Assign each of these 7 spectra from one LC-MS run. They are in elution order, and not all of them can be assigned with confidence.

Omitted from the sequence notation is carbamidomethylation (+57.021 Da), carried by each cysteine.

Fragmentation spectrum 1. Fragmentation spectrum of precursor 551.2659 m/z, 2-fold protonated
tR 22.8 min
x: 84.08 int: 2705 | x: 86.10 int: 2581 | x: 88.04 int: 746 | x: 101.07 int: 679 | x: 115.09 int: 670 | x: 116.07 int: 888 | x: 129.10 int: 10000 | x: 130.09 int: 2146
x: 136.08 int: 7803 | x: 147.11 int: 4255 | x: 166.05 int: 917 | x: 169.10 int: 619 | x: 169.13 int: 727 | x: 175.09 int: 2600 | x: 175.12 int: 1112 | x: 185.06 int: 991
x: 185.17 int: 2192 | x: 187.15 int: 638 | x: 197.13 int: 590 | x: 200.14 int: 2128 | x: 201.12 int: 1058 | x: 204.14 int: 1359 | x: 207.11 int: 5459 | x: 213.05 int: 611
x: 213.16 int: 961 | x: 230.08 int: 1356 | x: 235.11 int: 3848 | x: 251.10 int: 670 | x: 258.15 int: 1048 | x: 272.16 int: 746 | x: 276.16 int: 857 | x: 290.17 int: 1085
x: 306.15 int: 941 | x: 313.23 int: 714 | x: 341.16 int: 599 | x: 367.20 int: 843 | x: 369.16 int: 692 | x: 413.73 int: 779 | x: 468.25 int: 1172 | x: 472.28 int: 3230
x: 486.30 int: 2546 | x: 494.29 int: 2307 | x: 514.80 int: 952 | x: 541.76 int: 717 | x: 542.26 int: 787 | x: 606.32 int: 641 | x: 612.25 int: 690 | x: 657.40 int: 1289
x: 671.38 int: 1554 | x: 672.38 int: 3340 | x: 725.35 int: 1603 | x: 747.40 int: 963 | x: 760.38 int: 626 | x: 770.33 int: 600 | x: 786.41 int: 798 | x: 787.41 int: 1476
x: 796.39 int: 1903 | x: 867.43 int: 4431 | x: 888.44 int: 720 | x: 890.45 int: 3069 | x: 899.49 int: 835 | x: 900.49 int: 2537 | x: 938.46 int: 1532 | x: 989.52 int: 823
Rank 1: YAAANE[Methyl]TYGK (highly likely)
Monoisotopic mass: 1100.5138 Da | Stretches of unproven order: N5-E6
Identified fragments: 84.08 -> imm. K-NH3, 129.10 -> y1-H2O+, 130.09 -> y1-NH3+, 136.08 -> imm. Y, 147.11 -> y1+, 204.14 -> y2+, 207.11 -> a2+, 235.11 -> b2+, 306.15 -> b3+, 367.20 -> y3+, 468.25 -> y4+, 542.26 -> prec-H2O++, 725.35 -> y6+, 796.39 -> y7+, 867.43 -> y8+, 938.46 -> y9+

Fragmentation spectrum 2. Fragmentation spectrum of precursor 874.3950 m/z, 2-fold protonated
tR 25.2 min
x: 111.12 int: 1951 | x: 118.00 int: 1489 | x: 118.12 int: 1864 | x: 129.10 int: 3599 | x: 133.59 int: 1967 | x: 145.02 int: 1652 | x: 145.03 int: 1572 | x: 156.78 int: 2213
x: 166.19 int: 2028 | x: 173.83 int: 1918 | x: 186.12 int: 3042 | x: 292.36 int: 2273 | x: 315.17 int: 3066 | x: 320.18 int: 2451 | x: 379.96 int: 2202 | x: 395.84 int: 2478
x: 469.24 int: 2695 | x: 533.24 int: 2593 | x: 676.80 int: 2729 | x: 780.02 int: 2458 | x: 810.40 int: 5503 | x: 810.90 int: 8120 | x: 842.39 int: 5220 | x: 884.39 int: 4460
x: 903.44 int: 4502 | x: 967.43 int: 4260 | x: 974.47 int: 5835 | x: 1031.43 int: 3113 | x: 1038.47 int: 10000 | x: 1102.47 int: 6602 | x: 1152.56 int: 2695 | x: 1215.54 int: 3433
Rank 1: GKEM[Oxidation]ALAM[Dioxidation]GSEMAFAR (less likely); else GKEM[Oxidation]ALAMGSEM[Dioxidation]AFAR (less likely)
The fragments leave the site open.
Identified fragments (first sequence): 186.12 -> b2+, 315.17 -> b3+, 469.24 -> b5-CH4SO+, 533.24 -> b5+, 842.39 -> prec-CH4SO++, 1031.43 -> y9+, 1102.47 -> y10+, 1215.54 -> y11+

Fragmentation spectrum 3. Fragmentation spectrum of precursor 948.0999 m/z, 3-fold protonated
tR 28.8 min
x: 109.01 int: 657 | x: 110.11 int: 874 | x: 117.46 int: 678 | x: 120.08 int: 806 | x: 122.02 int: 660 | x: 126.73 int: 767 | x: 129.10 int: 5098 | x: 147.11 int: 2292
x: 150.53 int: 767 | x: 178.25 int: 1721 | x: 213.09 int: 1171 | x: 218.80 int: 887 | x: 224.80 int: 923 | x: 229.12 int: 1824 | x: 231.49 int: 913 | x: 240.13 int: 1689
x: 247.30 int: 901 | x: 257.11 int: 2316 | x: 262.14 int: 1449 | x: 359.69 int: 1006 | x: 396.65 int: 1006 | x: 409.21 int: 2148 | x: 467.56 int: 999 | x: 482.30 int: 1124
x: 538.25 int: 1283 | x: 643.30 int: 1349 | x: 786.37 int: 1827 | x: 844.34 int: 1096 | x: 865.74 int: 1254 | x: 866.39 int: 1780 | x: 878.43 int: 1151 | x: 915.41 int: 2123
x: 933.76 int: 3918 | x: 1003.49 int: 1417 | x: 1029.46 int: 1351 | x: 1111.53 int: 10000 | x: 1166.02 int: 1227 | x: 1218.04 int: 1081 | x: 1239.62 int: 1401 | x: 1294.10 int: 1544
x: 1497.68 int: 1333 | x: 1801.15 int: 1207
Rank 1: [Delta:H(2)C(2)]-TEEKEDESNKEEEKPVETFEFDK (less likely)
Identified fragments: 120.08 -> imm. F, 129.10 -> y1-H2O+, 147.11 -> y1+, 229.12 -> a2+, 257.11 -> b2+, 262.14 -> y2+, 409.21 -> y3+, 538.25 -> y4+, 643.30 -> b5+, 786.37 -> y6+, 866.39 -> b14++, 915.41 -> y7+, 1111.53 -> y9+, 1239.62 -> y10+

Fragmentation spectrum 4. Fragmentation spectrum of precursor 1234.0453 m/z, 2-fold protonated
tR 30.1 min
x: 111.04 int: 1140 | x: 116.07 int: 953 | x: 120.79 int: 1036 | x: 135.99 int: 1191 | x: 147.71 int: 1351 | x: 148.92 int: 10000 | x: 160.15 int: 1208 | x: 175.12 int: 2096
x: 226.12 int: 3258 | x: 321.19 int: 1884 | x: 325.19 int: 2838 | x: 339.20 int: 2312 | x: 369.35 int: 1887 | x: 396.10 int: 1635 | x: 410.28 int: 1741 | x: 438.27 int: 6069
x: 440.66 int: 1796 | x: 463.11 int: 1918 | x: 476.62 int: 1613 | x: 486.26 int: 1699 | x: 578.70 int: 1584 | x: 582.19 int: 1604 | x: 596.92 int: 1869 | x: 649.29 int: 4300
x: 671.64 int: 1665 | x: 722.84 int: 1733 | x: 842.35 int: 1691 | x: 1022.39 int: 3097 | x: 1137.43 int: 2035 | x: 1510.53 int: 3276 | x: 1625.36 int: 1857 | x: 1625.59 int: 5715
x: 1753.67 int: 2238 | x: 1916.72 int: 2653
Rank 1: not identified

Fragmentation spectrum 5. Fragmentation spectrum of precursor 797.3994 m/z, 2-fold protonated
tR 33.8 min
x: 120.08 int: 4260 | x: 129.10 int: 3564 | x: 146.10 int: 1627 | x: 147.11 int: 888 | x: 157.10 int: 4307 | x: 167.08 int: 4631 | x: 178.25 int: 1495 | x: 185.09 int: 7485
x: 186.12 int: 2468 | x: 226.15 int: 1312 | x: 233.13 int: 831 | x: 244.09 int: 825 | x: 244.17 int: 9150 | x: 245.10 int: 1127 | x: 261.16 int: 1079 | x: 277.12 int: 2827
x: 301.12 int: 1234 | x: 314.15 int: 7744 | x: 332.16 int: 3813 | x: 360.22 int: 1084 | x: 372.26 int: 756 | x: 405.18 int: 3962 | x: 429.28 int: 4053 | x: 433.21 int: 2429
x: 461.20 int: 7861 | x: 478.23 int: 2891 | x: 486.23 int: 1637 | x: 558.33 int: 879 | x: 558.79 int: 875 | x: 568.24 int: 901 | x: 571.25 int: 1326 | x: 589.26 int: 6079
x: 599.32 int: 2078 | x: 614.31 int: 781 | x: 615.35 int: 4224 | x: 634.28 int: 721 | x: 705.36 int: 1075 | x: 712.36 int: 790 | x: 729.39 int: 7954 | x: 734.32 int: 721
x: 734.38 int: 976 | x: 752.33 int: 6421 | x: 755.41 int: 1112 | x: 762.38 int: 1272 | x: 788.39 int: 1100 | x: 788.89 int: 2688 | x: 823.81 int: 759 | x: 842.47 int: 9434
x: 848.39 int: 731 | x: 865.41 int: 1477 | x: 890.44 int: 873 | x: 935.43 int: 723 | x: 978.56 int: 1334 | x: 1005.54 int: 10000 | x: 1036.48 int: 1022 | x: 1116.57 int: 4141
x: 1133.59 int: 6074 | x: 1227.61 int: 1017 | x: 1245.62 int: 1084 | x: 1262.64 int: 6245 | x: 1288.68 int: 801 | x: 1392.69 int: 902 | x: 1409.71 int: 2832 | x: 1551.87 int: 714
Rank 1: [Delta:H(2)C(2)]-ASFEQYLNGEGKPK (highly likely)
Monoisotopic mass: 1592.7835 Da | Stretches of unproven order: A1-S2
Identified fragments: 120.08 -> imm. F, 129.10 -> y1-H2O+, 147.11 -> y1+, 157.10 -> a2+, 167.08 -> b2-H2O+, 185.09 -> b2+, 186.12 -> int GK, 226.15 -> y2-H2O+, 244.09 -> int GEG, 244.17 -> y2+, 277.12 -> int FE, 301.12 -> int NGE, 314.15 -> b3-H2O+, 332.16 -> b3+, 372.26 -> y3+, 405.18 -> int FEQ, 429.28 -> y4+, 433.21 -> a4+, 461.20 -> b4+, 558.33 -> y5+, 558.79 -> y10-NH3++, 568.24 -> int FEQY, 571.25 -> b5-H2O+, 589.26 -> b5+, 615.35 -> y6+, 705.36 -> y12++, 712.36 -> y7-NH3+, 729.39 -> y7+, 734.32 -> b6-H2O+, 752.33 -> b6+, 788.89 -> prec-NH3++, 842.47 -> y8+, 848.39 -> b7-NH3+, 865.41 -> b7+, 1005.54 -> y9+, 1036.48 -> b9+, 1116.57 -> y10-NH3+, 1133.59 -> y10+, 1245.62 -> y11-NH3+, 1262.64 -> y11+, 1392.69 -> y12-NH3+, 1409.71 -> y12+

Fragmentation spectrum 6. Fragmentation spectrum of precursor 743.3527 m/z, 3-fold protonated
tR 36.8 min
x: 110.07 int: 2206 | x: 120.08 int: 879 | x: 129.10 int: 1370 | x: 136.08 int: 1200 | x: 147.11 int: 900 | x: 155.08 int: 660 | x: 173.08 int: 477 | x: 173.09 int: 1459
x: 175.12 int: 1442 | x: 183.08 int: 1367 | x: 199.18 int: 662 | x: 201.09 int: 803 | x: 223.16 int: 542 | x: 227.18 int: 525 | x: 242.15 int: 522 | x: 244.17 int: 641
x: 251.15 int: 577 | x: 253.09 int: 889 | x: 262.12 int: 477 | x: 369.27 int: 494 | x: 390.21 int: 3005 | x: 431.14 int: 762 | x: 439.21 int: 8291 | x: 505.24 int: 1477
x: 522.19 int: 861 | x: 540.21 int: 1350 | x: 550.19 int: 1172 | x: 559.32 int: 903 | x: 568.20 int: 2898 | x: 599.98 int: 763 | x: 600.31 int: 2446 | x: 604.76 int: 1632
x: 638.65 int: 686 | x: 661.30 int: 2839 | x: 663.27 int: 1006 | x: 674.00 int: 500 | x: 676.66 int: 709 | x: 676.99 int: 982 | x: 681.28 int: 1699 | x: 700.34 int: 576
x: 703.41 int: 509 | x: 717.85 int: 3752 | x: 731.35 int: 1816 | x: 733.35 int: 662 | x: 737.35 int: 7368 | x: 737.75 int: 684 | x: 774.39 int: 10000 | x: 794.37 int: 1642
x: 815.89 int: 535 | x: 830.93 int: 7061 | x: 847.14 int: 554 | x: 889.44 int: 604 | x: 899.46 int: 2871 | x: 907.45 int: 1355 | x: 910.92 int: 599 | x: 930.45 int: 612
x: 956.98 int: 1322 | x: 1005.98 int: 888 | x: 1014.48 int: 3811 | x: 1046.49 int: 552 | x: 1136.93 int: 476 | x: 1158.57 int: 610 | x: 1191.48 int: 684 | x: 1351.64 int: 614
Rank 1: [Acetyl]-SADDHLLLLSEDTRDDSQR (highly likely)
Monoisotopic mass: 2227.0353 Da | Stretches of unproven order: S10-D12, T13-D15, S17-Q18
Identified fragments: 110.07 -> imm. H, 173.09 -> a2+, 175.12 -> y1+, 183.08 -> b2-H2O+, 199.18 -> int LL-CO, 201.09 -> b2+, 223.16 -> int HL-CO, 227.18 -> int LL, 251.15 -> int HL, 253.09 -> int DH, 390.21 -> y3+, 431.14 -> b4+, 439.21 -> y7++, 505.24 -> y4+, 540.21 -> a5+, 550.19 -> b5-H2O+, 568.20 -> b5+, 604.76 -> y10++, 661.30 -> y11++, 663.27 -> b6-H2O+, 676.66 -> y17+++, 676.99 -> y17+++ iso1, 681.28 -> b6+, 700.34 -> y18+++, 717.85 -> y12++, 737.35 -> prec-H2O+++, 774.39 -> y13++, 794.37 -> b7+, 830.93 -> y14++, 889.44 -> b8-H2O+, 899.46 -> y15++, 907.45 -> b8+, 910.92 -> b16-H2O++, 956.98 -> y16++, 1014.48 -> y17++, 1191.48 -> y10-NH3+, 1351.64 -> b12+

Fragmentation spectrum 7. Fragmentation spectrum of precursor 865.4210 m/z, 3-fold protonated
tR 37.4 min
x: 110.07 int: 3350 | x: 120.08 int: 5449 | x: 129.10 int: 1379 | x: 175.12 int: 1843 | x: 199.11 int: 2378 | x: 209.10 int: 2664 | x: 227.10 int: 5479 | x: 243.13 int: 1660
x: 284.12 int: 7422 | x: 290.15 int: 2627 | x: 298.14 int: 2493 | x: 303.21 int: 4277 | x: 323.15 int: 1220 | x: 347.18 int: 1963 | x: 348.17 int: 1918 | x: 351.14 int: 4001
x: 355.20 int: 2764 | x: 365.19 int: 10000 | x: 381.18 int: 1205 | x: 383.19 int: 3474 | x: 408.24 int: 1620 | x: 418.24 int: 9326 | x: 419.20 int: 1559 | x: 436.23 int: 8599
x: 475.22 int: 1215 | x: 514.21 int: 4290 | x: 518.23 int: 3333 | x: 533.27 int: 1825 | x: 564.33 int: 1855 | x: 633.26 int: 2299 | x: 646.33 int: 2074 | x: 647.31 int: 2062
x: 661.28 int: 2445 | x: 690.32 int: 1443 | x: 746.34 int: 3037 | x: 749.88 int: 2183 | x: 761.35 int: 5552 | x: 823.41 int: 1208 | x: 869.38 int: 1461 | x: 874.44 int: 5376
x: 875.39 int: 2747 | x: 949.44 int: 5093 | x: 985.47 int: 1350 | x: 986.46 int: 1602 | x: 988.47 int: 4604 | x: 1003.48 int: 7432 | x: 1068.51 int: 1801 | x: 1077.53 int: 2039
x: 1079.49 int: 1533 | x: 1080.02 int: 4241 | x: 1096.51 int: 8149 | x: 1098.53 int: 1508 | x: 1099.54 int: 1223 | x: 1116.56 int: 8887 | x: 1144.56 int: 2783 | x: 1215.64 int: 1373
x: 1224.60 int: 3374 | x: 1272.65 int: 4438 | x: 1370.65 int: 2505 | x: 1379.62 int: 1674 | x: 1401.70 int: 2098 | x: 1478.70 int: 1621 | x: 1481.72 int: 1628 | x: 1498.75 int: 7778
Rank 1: LNHAPEATDFPEGVIELNNN[Deamidated]DRK (highly likely)
Monoisotopic mass: 2593.2409 Da | Stretches of unproven order: L1-H3, P5-D9, R22-K23
Identified fragments: 110.07 -> imm. H, 120.08 -> imm. F, 129.10 -> y1-H2O+, 199.11 -> int PE-CO, 209.10 -> int HA, 227.10 -> int PE, 243.13 -> int IE, 284.12 -> int PEG, 298.14 -> int APE, 303.21 -> y2+, 323.15 -> int NHA, 347.18 -> b3-H2O+, 348.17 -> b3-NH3+, 365.19 -> b3+, 381.18 -> y6++, 383.19 -> int PEGV, 408.24 -> a4+, 418.24 -> y3+, 419.20 -> b4-NH3+, 436.23 -> b4+, 475.22 -> b9++, 514.21 -> int PEATD, 533.27 -> y4+, 647.31 -> y5+, 661.28 -> int PEATDF, 690.32 -> b13++, 749.88 -> y13++, 761.35 -> y6+, 823.41 -> y14++, 874.44 -> y7+, 949.44 -> b9+, 985.47 -> y8-H2O+, 986.46 -> y8-NH3+, 1003.48 -> y8+, 1068.51 -> a10+, 1080.02 -> y19++, 1096.51 -> b10+, 1099.54 -> y9-NH3+, 1116.56 -> y9+, 1215.64 -> y10+, 1272.65 -> y11+, 1379.62 -> b13+, 1401.70 -> y12+, 1478.70 -> b14+, 1481.72 -> y13-NH3+, 1498.75 -> y13+

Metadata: Organism(s): Prevotella intermedia ATCC 25611 = DSM 20706. Cells lysed and fractionated; SDS-PAGE into 12 gel segments, in-gel trypsin digestion; Dionex UHPLC with Orbitrap Fusion Lumos, FAIMS, HCD/CID/ETD/EThcD. Conditions of this sample: strain: ATCC 25611. Protease used: trypsin. Tandem mass spectra were obtained on Orbitrap Fusion Lumos.